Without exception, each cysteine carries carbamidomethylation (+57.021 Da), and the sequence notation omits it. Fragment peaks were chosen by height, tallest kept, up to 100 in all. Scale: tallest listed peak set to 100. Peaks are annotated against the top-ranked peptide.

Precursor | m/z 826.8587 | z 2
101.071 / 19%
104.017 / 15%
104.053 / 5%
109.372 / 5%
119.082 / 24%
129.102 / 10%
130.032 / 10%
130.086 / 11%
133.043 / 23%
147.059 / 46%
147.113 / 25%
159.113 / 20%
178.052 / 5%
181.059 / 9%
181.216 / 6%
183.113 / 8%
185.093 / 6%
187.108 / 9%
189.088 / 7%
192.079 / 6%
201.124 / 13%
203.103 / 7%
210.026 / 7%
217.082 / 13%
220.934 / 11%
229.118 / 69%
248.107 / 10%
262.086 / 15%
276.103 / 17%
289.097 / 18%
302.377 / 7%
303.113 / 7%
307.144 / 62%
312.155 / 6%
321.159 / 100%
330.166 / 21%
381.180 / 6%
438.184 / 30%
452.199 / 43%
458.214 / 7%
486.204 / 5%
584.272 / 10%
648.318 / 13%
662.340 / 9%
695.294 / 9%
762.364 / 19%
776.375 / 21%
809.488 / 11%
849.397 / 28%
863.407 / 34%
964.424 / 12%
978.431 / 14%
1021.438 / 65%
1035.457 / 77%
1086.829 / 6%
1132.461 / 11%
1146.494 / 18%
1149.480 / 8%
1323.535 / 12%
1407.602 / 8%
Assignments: nothing assigned
Candidates, best first: no peptide assigned
Measured neutral mass: 1651.703 Da

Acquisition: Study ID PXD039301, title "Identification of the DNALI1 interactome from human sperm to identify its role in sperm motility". Biological source: Homo sapiens. Sample conditions: material: sperm; treatment: IgG control immunoprecipitation; extract: immunoprecipitate, in-gel digest. Digested with trypsin. For these measurements the instrument was Orbitrap Fusion. The peak lists were processed by MaxQuant, which moves fragments of known charge to their 1+ m/z.